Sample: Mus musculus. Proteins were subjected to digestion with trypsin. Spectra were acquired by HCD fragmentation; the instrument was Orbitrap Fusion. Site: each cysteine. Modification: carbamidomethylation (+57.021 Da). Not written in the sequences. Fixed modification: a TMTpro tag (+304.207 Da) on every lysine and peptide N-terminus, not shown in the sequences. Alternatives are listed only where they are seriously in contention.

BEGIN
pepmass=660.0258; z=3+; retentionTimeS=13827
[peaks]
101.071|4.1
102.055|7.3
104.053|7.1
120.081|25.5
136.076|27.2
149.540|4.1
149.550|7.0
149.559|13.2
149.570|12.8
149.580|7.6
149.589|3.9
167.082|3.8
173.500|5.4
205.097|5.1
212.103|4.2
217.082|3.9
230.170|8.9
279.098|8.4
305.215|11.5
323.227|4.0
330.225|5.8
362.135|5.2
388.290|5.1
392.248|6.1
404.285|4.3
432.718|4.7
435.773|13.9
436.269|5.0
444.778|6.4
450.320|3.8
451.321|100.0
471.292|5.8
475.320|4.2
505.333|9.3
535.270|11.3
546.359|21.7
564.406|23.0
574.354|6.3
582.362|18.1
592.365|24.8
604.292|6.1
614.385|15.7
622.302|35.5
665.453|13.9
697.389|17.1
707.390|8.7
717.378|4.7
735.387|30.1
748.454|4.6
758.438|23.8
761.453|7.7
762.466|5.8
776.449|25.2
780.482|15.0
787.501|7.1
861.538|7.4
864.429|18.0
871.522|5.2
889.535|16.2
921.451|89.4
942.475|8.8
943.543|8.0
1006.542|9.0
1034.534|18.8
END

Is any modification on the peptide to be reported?
None to report.

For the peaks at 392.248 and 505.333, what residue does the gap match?
With a residue mass of 113.084, leucine or isoleucine (L/I) matches the gap of 113.085.

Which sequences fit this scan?
SISPSIFGGMDMK
Conf.: secure, 99%

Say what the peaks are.
104.053 immonium M; 120.081 immonium F; 305.215 whole tag; 392.248 b1; 451.321 y1; 505.333 b2; 574.354 b3-18; 582.362 y2; 592.365 b3; 697.389 y3; 748.454 a5; 758.438 b5-18; 776.449 b5; 861.538 a6; 871.522 b6-18; 889.535 b6; 942.475 y6
Another precursor seems to contribute: DDSIEGIYDTLK/3 at m/z 659.69, with 535.270 b2; 564.406 y2; 622.302 b3; 665.453 y3; 735.387 b4; 780.482 y4; 864.429 b5; 921.451 b6; 943.543 y5; 1034.534 b7